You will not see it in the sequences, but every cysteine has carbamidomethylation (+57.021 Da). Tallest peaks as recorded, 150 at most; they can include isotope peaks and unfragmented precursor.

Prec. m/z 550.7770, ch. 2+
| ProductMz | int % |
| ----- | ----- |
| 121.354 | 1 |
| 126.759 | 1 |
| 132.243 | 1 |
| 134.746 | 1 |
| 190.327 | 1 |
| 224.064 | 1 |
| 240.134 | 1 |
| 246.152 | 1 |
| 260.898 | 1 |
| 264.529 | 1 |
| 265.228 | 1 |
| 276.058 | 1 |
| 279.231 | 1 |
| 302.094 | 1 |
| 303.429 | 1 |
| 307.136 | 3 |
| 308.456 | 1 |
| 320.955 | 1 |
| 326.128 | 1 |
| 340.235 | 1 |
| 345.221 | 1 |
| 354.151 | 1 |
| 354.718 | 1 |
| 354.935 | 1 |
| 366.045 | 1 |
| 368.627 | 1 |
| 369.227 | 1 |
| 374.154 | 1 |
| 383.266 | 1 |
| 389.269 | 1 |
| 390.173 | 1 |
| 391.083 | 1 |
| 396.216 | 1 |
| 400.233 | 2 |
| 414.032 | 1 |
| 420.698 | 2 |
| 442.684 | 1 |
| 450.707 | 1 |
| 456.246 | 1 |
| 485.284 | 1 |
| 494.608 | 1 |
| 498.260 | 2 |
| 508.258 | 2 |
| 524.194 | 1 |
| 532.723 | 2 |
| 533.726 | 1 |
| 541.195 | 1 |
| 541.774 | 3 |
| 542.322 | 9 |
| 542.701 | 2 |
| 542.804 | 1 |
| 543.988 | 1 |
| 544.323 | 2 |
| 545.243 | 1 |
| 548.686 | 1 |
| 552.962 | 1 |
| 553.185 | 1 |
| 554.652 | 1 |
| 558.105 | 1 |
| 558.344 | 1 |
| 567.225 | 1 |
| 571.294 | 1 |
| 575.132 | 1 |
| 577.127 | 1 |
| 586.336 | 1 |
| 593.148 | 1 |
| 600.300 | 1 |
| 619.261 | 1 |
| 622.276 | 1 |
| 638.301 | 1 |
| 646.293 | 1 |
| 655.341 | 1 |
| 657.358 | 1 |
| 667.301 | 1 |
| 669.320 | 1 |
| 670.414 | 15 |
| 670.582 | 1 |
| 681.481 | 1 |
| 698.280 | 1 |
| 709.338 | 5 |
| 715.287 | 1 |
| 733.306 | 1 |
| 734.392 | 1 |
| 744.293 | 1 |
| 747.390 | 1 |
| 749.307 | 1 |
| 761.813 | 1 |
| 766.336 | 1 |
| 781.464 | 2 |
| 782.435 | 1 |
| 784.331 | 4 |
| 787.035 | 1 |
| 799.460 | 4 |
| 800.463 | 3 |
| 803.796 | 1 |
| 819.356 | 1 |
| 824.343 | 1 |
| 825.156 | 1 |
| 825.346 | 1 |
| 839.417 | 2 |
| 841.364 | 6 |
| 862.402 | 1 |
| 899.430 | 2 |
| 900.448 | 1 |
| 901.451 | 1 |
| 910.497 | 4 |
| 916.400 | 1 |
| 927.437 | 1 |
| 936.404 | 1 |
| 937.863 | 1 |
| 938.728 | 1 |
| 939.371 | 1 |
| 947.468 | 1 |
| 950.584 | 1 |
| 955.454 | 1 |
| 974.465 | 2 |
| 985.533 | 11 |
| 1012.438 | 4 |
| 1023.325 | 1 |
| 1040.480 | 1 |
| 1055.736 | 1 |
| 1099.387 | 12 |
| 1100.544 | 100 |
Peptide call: DGEEKPQGLK 0.99
Mods: none
Mass error: -10.4 ppm
Matched intensity: 62%
Cleavages seen: 6 of 9
Source protein: PH domain-containing protein (PDIGIT_LOCUS1095, A0A9W4U303)
Protein's organism: Periconia digitata
Interpreted peaks: b3 = 302.09 | y7++ = 400.23 | y8-NH3++ = 456.25 | precursor-H2O++ = 541.77 | y5 = 542.32 | y6 = 670.41 | b7-H2O = 766.34 | y7-H2O = 781.46 | y7-NH3 = 782.44 | b7 = 784.33 | y7 = 799.46 | y7 M+1 = 800.46 | b8-NH3 = 824.34 | b8-NH3 M+1 = 825.35 | b8 = 841.36 | y8-H2O = 910.50 | y9 = 985.53 | precursor = 1100.54

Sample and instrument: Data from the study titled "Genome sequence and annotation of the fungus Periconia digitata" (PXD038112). Sampled organism(s): Periconia digitata. Sample conditions: strain: Y3 (CNCM I-4278); material: mycelium. The digest was prepared with trypsin. Instrument | timsTOF Pro.